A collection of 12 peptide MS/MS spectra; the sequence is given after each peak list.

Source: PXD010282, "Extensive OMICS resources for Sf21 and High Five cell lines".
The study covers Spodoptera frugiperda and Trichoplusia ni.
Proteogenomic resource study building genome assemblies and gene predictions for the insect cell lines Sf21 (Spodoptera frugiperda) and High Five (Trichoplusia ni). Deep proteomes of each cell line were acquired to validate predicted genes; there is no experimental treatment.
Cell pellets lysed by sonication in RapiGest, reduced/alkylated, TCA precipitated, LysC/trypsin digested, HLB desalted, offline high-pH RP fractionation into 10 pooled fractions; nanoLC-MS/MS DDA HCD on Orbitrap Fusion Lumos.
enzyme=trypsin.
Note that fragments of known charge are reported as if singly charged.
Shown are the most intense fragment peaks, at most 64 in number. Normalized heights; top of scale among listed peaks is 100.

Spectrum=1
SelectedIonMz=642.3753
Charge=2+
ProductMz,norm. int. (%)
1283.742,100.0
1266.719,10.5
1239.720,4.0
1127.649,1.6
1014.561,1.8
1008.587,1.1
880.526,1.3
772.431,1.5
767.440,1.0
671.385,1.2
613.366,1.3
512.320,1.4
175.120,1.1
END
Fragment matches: y_1 = 175.12, y_6 = 671.39, y_7 = 772.43, y_9 = 1014.56, y_10 = 1127.65, b_4 = 512.32, b_5 = 613.37, b_7 = 767.44, b_8 = 880.53, b_9 = 1008.59, precursor = 1283.74
Match: RILETPGLQTR, very likely

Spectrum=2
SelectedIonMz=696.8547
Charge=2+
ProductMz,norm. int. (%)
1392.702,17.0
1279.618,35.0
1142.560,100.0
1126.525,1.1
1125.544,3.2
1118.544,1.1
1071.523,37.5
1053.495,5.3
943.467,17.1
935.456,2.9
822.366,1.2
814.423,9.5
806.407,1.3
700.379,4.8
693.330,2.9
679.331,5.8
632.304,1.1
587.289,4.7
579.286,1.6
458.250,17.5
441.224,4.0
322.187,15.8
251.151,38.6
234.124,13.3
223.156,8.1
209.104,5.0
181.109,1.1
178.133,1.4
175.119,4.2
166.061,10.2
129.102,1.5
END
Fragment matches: y_1 = 175.12, y_3 = 458.25, y_4 = 587.29, y_5 = 700.38, y_6 = 814.42, y_7 = 943.47, y_8 = 1071.52, y_9 = 1142.56, y_10 = 1279.62, b_2 = 251.15, b_3 = 322.19, b_5 = 579.29, b_6 = 693.33, b_7 = 806.41, b_8 = 935.46, y_3-17 = 441.22, y_9-17 = 1125.54, a_2 = 223.16, precursor = 1392.70, int HA-28 = 181.11, int HA = 209.10
Match: LHAQENIEPWR, near certain

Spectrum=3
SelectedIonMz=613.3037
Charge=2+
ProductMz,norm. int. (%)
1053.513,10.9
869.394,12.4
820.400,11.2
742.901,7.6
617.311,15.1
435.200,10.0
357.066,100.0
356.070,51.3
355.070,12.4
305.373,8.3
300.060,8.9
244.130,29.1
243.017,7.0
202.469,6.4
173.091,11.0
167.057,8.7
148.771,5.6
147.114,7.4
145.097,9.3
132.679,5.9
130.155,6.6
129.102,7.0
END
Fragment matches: y_1 = 147.11, y_5 = 617.31, y_7 = 869.39, y_7^2 = 435.20, y_9 = 1053.51, b_2 = 173.09, b_3 = 244.13, b_8 = 820.40, y_1-18 = 129.10, a_2 = 145.10
Match: TAAIHDPNMQK, near certain

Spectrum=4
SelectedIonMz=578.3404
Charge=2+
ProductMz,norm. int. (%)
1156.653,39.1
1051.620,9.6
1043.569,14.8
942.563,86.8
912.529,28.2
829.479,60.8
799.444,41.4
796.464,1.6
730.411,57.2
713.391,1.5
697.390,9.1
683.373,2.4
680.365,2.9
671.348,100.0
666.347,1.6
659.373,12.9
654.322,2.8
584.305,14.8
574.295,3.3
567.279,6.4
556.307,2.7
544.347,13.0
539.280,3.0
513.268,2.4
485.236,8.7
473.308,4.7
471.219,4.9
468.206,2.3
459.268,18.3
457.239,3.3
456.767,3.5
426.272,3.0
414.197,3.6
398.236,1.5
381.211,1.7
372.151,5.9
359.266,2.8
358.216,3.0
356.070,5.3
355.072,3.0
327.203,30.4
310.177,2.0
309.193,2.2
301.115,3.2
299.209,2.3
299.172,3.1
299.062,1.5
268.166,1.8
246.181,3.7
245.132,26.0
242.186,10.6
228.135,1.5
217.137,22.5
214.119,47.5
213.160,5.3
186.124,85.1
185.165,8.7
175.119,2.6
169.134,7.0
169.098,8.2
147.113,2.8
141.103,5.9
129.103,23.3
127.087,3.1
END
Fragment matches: y_1 = 147.11, y_2 = 246.18, y_3 = 359.27, y_4 = 473.31, y_5 = 544.35, y_6 = 659.37, y_7 = 730.41, y_8 = 829.48, y_9 = 942.56, b_2 = 214.12, b_3 = 327.20, b_4 = 426.27, b_7 = 683.37, y_1-18 = 129.10, y_7-17 = 713.39, b_3-18 = 309.19, b_3-17 = 310.18, b_7-17 = 666.35, a_2 = 186.12, a_3 = 299.21, int VL-28 = 185.17, int VL = 213.16, int NI = 228.14, int ANI = 299.17, int DAN = 301.12, int ADAN = 372.15, int DANI = 414.20
Match: NVLVADANIVK, near certain

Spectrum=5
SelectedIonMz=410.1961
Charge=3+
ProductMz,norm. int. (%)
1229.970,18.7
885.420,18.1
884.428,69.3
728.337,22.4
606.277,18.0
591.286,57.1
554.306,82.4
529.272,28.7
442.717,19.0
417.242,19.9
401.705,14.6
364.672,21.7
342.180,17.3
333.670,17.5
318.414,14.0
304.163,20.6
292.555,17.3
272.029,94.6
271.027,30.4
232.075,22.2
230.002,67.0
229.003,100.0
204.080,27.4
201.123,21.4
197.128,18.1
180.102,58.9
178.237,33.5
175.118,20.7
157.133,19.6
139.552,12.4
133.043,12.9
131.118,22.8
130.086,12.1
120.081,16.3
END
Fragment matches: y_1 = 175.12, y_2 = 304.16, y_3 = 417.24, y_4 = 554.31, y_5^2 = 342.18, y_7 = 884.43, y_7^2 = 442.72, y_5-17^2 = 333.67, immonium C(cam) = 133.04
Match: LC[Carbamidomethyl]ASNEHIER, near certain

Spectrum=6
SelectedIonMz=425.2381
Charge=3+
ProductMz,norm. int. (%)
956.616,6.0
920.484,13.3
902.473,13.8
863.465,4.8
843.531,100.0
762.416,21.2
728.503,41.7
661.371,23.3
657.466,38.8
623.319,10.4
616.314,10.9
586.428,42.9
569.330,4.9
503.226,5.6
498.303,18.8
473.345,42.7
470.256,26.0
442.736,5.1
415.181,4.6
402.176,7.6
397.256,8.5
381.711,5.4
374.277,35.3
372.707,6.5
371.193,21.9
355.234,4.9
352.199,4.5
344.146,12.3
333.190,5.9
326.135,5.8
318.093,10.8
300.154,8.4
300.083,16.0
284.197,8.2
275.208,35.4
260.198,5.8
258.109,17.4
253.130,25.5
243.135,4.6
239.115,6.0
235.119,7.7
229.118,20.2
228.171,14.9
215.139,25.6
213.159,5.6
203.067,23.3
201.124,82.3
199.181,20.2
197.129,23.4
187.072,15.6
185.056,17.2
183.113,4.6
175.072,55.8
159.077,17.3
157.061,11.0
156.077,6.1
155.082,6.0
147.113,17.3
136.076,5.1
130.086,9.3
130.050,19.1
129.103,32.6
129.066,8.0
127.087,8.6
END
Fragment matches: y_1 = 147.11, y_2 = 275.21, y_3 = 374.28, y_4 = 473.35, y_5 = 586.43, y_6 = 657.47, y_7 = 728.50, y_8 = 843.53, y_9 = 956.62, b_2 = 203.07, b_3 = 318.09, y_1-18 = 129.10, y_1-17 = 130.09, b_2-18 = 185.06, b_3-18 = 300.08, a_2 = 175.07, int DA-28 = 159.08, int DA = 187.07, int DI-28 = 201.12, int LV = 213.16, int VK = 228.17, int DI = 229.12, int DAA = 258.11, int ALV = 284.20, int IDA = 300.15, int DID = 344.15, int AALV = 355.23, int IDAA = 371.19, int DIDA = 415.18
Match: DSDIDAALVVKK, near certain

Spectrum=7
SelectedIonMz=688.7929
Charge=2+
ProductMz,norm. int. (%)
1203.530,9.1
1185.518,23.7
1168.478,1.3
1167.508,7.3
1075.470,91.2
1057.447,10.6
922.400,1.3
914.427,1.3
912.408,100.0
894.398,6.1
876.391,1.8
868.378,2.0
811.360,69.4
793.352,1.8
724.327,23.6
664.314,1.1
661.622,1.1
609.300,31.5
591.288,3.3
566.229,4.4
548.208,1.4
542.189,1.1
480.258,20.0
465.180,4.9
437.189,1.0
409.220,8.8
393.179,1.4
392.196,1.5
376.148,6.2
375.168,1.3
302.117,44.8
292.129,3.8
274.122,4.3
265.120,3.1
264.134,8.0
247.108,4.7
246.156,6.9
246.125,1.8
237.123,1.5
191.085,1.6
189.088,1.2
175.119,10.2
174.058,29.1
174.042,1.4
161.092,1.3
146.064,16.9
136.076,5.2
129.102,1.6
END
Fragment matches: y_1 = 175.12, y_2 = 246.16, y_3 = 409.22, y_4 = 480.26, y_5 = 609.30, y_6 = 724.33, y_7 = 811.36, y_8 = 912.41, y_9 = 1075.47, y_10 = 1203.53, b_1 = 174.06, b_2 = 302.12, b_3 = 465.18, b_4 = 566.23, y_3-17 = 392.20, y_5-18 = 591.29, y_7-18 = 793.35, y_8-18 = 894.40, y_10-18 = 1185.52, a_1 = 146.06, a_2 = 274.12, a_3 = 437.19, int TS-28 = 161.09, int TS = 189.09, int YT-28 = 237.12, int YT-18 = 247.11, int QY-28 = 264.13, int YT = 265.12, int QY = 292.13, int QYT-18 = 375.17, int QYT = 393.18, immonium Y = 136.08
Match: [Acetyl]-MQYTSDEAYAR, near certain

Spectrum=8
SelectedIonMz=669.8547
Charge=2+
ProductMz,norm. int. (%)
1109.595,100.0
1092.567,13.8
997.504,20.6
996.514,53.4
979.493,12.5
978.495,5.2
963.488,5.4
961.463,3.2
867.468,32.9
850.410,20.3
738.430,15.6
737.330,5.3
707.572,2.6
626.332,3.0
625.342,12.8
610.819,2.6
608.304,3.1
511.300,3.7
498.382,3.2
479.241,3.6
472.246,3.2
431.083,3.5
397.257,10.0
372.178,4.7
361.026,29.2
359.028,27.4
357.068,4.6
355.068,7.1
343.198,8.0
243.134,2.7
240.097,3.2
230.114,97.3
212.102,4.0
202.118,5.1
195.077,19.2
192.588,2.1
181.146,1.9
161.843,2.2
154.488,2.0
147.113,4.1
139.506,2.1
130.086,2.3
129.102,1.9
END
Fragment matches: y_1 = 147.11, y_3 = 397.26, y_4 = 511.30, y_5 = 625.34, y_6 = 738.43, y_7 = 867.47, y_8 = 996.51, y_9 = 1109.60, b_2 = 230.11, b_3 = 343.20, y_1-18 = 129.10, y_1-17 = 130.09, y_8-18 = 978.50, y_8-17 = 979.49, y_9-17 = 1092.57, y_10-17^2 = 610.82, b_2-18 = 212.10, a_2 = 202.12, int IE = 243.13, int IEE = 372.18
Match: TQIEELNNHIK, near certain

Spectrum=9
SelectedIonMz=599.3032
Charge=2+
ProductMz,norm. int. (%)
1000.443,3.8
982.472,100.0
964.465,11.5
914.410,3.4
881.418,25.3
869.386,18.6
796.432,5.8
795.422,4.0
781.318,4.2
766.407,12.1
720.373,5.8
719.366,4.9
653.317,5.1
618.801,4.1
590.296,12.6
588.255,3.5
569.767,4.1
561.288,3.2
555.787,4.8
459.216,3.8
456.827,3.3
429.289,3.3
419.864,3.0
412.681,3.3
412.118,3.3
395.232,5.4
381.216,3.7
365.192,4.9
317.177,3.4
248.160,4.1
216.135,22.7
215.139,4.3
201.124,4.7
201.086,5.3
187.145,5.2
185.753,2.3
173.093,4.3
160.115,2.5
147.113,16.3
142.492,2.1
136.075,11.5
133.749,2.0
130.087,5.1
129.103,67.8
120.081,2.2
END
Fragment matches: y_1 = 147.11, y_2 = 248.16, y_3 = 395.23, y_5 = 653.32, y_6 = 766.41, y_7 = 881.42, y_8 = 982.47, y_9^2 = 555.79, b_2 = 216.14, b_3 = 317.18, y_1-18 = 129.10, y_1-17 = 130.09, y_8-18 = 964.47, precursor-18^2 = 590.30, immonium F = 120.08
Match: SKTDLEEFTK, near certain

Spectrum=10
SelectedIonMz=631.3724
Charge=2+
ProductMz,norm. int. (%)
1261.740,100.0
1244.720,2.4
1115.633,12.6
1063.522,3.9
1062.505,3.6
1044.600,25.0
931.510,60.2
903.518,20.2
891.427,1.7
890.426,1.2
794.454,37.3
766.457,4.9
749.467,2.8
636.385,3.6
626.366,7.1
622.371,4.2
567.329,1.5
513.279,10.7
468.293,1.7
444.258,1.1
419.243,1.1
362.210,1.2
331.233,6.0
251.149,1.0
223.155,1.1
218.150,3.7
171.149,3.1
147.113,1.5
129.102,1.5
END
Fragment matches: y_1 = 147.11, y_2 = 218.15, y_3 = 331.23, y_4 = 468.29, y_6 = 636.39, y_7 = 749.47, b_5 = 513.28, b_6 = 626.37, b_7^2 = 362.21, b_8 = 794.45, b_9 = 931.51, b_10 = 1044.60, b_11 = 1115.63, y_1-18 = 129.10, a_8 = 766.46, a_9 = 903.52, precursor-18^2 = 622.37, precursor = 1261.74, int HL-28 = 223.16, int HL = 251.15, int LPAH = 419.24
Match: RVAADLPAHLAK, near certain

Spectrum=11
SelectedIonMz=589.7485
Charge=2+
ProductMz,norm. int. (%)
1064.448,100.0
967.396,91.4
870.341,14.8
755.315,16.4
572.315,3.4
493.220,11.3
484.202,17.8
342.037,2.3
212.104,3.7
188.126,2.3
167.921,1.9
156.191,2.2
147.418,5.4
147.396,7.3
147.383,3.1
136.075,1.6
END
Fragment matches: y_4 = 493.22, y_6 = 755.32, y_7 = 870.34, y_8 = 967.40, y_8^2 = 484.20, y_9 = 1064.45, b_3 = 212.10
Match: GGPPDFDC[Carbamidomethyl]GTR, near certain

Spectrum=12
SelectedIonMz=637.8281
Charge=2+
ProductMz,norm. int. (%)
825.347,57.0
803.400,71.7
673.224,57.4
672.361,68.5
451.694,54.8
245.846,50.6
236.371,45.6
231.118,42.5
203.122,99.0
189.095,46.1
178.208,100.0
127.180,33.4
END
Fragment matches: y_6 = 672.36, y_7 = 803.40, b_2 = 231.12, a_2 = 203.12
Match: VMLQMPDLEAK, very likely